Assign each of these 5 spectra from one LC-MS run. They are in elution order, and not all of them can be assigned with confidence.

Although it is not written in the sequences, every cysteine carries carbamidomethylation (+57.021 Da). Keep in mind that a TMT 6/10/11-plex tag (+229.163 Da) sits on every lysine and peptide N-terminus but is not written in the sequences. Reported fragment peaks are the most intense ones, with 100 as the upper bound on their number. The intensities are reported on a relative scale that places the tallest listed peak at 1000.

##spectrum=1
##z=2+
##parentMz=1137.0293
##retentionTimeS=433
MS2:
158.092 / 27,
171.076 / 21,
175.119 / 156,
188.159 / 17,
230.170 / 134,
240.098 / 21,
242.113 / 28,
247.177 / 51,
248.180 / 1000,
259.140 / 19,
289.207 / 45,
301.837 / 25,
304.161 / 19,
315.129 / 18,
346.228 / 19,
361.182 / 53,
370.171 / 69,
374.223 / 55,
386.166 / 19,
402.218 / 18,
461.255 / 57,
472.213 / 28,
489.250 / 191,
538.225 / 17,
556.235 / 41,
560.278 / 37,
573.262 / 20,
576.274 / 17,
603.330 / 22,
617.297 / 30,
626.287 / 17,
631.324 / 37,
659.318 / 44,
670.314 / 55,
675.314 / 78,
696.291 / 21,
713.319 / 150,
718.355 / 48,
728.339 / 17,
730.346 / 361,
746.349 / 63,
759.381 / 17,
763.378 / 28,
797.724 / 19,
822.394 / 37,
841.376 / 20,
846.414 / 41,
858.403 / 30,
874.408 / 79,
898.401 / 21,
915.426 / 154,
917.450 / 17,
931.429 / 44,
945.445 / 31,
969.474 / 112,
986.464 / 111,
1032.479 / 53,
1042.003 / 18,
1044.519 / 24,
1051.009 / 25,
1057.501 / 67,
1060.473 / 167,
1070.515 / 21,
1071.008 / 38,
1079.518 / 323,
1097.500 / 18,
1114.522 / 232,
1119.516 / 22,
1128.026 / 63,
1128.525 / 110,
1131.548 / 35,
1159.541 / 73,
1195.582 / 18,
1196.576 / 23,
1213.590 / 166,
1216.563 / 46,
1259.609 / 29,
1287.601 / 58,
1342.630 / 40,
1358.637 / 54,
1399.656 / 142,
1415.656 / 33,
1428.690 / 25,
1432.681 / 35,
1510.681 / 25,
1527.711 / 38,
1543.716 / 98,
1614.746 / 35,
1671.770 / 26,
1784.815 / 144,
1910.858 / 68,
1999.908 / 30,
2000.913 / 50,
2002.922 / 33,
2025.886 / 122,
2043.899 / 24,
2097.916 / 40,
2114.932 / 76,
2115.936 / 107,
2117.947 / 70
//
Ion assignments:
- y1 +R, 175.119
- y2 +E, 304.161
- y3 +G, 361.182
- y5 +AQ, 560.278
- y6 +G, 617.297
- y7 +P(+15.99), 730.346
- y8 +Q, 858.403
- y9 +G, 915.426
- y10 +A, 986.464
- y11 +A, 1057.501
- y12 +G, 1114.522
- y13 +V, 1213.590
- y14 +E, 1342.630
- y15 +G, 1399.656
- y16 +Q, 1527.711
- y17 +S, 1614.746
- y18 +G, 1671.770
- b2 +DG, 402.218
- b3 +S, 489.250
- b5 +P(+15.99)G, 659.318
- b6 +S, 746.349
- b7 +Q, 874.408
- b8 +G, 931.429
- b9 +E, 1060.473
- b10 +V, 1159.541
- b11 +G, 1216.563
- b12 +A, 1287.601
- b13 +A, 1358.637
- b14 +G, 1415.656
- b15 +Q, 1543.716
- b18 +P(+15.99)GA, 1784.815
- y1-NH3, 158.092
- y4-NH3, 472.213
- y7-NH3, 713.319
- y8-NH3, 841.376
- y9-NH3, 898.401
- y12-NH3, 1097.500
- y13-H2O, 1195.582
- y16-NH3, 1510.681
- y21-H2O, 1910.858
- b6-H2O, 728.339
- a2, 374.223
- a3, 461.255
- a5, 631.324
- a6, 718.355
- a7, 846.414
- a9, 1032.479
- a10, 1131.548
- a12, 1259.609
- prec-H2O(2+), 1128.026
- prec-NH3(2+), 1128.525
- int. P(+15.99)G, 171.076
- int. QP(+15.99), 242.113
- int. QGE, 315.129
- int. AGQP(+15.99), 370.171
- int. P(+15.99)GSQ, 386.166
- int. P(+15.99)GAQGE, 556.235
- whole tag, 230.170
- y13-H2O+i, 1196.576
Interpretation: DGSP(+15.99)GSQGEVGAAGQP(+15.99)GAQGER 0.75

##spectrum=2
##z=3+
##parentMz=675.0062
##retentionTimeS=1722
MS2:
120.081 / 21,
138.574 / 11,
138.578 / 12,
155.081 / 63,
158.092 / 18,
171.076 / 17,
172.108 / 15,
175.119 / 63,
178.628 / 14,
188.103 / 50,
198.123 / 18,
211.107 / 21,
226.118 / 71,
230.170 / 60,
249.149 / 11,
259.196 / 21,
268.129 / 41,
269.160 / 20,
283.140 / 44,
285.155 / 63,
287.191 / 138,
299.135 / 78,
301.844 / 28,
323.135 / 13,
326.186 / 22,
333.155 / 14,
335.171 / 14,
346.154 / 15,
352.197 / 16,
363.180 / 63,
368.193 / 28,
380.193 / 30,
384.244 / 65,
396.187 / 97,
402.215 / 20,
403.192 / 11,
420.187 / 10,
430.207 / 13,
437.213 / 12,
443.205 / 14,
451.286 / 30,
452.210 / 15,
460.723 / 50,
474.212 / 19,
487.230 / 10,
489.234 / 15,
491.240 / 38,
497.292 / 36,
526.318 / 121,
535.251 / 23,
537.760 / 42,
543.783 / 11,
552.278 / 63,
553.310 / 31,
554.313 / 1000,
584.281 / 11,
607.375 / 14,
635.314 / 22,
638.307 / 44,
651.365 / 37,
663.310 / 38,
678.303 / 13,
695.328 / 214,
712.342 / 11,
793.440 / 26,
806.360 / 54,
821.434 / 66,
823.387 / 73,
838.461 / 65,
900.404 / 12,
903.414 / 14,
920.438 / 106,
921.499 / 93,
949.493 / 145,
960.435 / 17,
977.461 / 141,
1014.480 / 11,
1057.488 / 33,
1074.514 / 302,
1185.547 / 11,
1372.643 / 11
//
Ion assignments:
- y1 +R, 175.119
- y3 +GM, 363.180
- y4 +Q, 491.240
- y5 +F, 638.307
- y6 +G, 695.328
- y7 +Q, 823.387
- y8 +P, 920.438
- y8(2+), 460.723
- y9 +G, 977.461
- y9(2+), 489.234
- y10 +P, 1074.514
- y10(2+), 537.760
- y13 +P(+15.99)GQ, 1372.643
- b1 +G, 287.191
- b2 +P, 384.244
- b3 +P(+15.99), 497.292
- b4 +G, 554.313
- b5 +P, 651.365
- b7 +P(+15.99)G, 821.434
- b8 +Q, 949.493
- y1-NH3, 158.092
- y3-NH3, 346.154
- y4-NH3, 474.212
- y6-NH3, 678.303
- y7-NH3, 806.360
- y8-NH3, 903.414
- y8-NH3(2+), 452.210
- y9-NH3, 960.435
- y10-NH3, 1057.488
- y11-NH3, 1185.547
- a1, 259.196
- a4, 526.318
- a7, 793.440
- a8, 921.499
- int. GP, 155.081
- int. P(+15.99)G, 171.076
- int. QP-CO, 198.123
- int. PP(+15.99), 211.107
- int. QP, 226.118
- int. PP(+15.99)G, 268.129
- int. GQP, 283.140
- int. P(+15.99)GQ, 299.135
- int. QGF, 333.155
- int. QPGP, 380.193
- int. PP(+15.99)GQ, 396.187
- int. PQGF, 430.207
- int. PGPQG, 437.213
- int. PP(+15.99)GPP(+15.99)G, 535.251
- int. PGPQGF, 584.281
- Imm-F, 120.081
- whole tag, 230.170
Interpretation: GPP(+15.99)GPP(+15.99)GQPGPQGFQGMR 0.75

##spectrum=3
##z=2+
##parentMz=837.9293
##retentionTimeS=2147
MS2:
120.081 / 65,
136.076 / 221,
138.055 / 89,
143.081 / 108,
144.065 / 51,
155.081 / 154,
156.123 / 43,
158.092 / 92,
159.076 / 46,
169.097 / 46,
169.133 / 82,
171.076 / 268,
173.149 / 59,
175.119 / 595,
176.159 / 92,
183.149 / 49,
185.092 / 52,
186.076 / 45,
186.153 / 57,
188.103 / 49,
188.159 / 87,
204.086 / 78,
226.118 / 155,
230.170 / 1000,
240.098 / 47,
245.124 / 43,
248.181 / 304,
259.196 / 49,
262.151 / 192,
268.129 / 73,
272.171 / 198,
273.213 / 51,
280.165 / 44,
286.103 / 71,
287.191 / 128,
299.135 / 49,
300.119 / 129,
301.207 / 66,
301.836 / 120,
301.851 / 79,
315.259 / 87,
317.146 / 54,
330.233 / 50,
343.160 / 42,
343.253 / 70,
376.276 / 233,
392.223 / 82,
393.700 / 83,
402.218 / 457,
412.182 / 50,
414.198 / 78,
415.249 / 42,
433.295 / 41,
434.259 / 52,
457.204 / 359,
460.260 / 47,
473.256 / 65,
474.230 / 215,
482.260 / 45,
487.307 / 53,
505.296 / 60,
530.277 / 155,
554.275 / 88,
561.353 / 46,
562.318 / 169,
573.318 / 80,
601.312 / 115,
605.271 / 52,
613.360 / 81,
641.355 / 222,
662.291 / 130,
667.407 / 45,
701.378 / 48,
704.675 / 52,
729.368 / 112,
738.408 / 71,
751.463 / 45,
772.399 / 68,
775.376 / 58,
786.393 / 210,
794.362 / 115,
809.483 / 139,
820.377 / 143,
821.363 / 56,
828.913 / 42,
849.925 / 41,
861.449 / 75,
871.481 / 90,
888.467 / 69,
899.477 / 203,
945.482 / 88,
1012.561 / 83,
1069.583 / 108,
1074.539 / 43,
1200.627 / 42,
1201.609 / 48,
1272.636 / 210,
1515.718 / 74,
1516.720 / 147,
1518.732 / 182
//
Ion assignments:
- y1 +R, 175.119
- y4 +P(+15.99)GE, 474.230
- y5 +M, 605.271
- y6 +G, 662.291
- y7 +I, 775.376
- y8 +L, 888.467
- y9 +G, 945.482
- y12 +GAQ, 1201.609
- y13 +A, 1272.636
- b1 +G, 287.191
- b2 +D, 402.218
- b3 +A, 473.256
- b4 +G, 530.277
- b5 +A, 601.312
- b6 +Q, 729.368
- b7 +G, 786.393
- b8 +L, 899.477
- b9 +I, 1012.561
- b10 +G, 1069.583
- b11 +M, 1200.627
- y1-NH3, 158.092
- y4-NH3, 457.204
- a1, 259.196
- a5, 573.318
- a6, 701.378
- a8, 871.481
- prec-NH3(2+), 828.913
- int. P(+15.99)GE, 300.119
- whole tag, 230.170
Interpretation: GDAGAQGLIGMP(+15.99)GER isolated at M+1 0.99

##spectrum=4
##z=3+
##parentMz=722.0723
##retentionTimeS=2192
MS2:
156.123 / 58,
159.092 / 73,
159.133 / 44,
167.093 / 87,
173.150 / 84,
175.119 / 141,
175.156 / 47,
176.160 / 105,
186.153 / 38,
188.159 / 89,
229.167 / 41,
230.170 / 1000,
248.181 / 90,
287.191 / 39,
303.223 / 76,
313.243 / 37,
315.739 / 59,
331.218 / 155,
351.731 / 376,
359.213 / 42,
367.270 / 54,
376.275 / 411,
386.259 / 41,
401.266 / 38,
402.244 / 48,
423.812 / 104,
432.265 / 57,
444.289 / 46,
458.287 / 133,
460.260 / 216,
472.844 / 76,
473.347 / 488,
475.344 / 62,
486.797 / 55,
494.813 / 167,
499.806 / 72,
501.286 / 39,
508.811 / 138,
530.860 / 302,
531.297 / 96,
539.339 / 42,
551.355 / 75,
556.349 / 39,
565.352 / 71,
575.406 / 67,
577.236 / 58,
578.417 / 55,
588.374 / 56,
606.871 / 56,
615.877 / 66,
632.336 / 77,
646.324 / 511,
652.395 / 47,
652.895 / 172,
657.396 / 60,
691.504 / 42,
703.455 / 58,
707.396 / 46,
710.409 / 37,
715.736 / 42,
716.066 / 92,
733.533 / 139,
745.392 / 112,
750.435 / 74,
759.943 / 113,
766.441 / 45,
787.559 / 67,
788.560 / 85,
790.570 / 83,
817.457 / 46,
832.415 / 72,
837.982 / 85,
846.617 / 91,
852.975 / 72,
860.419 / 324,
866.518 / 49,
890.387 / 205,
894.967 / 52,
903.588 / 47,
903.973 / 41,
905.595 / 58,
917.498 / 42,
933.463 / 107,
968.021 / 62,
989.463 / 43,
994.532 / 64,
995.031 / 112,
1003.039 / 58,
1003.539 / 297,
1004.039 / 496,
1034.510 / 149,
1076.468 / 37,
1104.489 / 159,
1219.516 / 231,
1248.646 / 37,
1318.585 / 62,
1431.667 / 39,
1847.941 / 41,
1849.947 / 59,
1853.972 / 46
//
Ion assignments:
- y1 +R, 175.119
- y3 +NL, 402.244
- y5 +TE, 632.336
- y7 +AE, 832.415
- y8 +T, 933.463
- y9 +T, 1034.510
- y11 +TL, 1248.646
- b2(2+) +KD, 351.731
- b3(2+) +V, 401.266
- b4(2+) +N, 458.287
- b5(2+) +T, 508.811
- b6(2+) +L, 565.352
- b7(2+) +T, 615.877
- b10(2+) +TAE, 766.441
- b5-H2O(2+), 499.806
- b6-H2O(2+), 556.349
- b7-H2O(2+), 606.871
- b8-H2O(2+), 657.396
- prec-H2O(3+), 715.736
- prec-NH3(3+), 716.066
- whole tag, 230.170
Interpretation: KDVNTLTTAETENLR isolated at M+1 0.99

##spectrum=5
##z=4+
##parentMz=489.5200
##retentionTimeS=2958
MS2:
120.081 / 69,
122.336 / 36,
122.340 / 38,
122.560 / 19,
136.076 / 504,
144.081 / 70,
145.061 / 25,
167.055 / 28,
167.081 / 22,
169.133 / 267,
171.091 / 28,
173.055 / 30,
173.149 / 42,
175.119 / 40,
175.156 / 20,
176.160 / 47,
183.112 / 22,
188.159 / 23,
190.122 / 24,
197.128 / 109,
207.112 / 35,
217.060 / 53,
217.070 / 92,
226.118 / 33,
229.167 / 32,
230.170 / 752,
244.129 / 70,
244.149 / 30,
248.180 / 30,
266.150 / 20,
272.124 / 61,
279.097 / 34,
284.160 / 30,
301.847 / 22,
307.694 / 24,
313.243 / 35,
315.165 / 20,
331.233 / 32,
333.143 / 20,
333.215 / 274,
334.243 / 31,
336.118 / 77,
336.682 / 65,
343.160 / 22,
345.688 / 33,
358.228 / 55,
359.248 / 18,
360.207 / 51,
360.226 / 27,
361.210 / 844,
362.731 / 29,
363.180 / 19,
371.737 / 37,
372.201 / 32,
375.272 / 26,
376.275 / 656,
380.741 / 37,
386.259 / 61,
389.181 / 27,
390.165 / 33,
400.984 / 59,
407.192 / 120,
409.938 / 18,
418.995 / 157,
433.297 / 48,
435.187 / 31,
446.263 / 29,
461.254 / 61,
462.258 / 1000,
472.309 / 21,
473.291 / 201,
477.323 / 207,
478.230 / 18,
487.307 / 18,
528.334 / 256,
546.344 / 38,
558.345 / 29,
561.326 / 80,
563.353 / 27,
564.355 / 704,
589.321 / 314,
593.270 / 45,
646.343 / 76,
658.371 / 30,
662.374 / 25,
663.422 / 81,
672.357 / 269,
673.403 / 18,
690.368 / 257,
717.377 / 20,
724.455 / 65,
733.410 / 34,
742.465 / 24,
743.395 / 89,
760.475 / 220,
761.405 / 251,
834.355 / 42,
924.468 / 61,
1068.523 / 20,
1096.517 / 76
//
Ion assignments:
- y1 +K, 376.275
- y2 +T, 477.323
- y3 +S, 564.355
- y4 +V, 663.422
- y5 +P, 760.475
- y5(2+), 380.741
- y12(2+), 733.410
- b1 +M, 361.210
- b3 +EV, 589.321
- b4 +T, 690.368
- b5 +A, 761.405
- b6 +Y, 924.468
- b8 +N(+0.98)G, 1096.517
- y1-NH3, 359.248
- y3-H2O, 546.344
- y5-H2O, 742.465
- y5-H2O(2+), 371.737
- b4-H2O, 672.357
- b5-H2O, 743.395
- a1, 333.215
- a2, 462.258
- a3, 561.326
- a4, 662.374
- a8, 1068.523
- int. N(+0.98)G-CO, 145.061
- int. VP-CO, 169.133
- int. N(+0.98)G, 173.055
- int. VP, 197.128
- int. PVS-H2O, 266.150
- int. N(+0.98)GV, 272.124
- int. YN(+0.98), 279.097
- int. PVS, 284.160
- int. YN(+0.98)G, 336.118
- int. YN(+0.98)GV, 435.187
- Imm-Y, 136.076
- whole tag, 230.170
Interpretation: MEVTAYN(+0.98)GVPVSTK 0.90

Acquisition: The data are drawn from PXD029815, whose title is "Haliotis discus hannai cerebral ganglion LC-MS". The sample comes from Haliotis discus hannai. Experimental condition: run type: fraction series; material: cerebral ganglion; time of day: 00:00 (group D) and 12:00 (group L) mixed in TMT set. The digestion used trypsin. The instrument in this experiment was LTQ FT; ions were fragmented by HCD.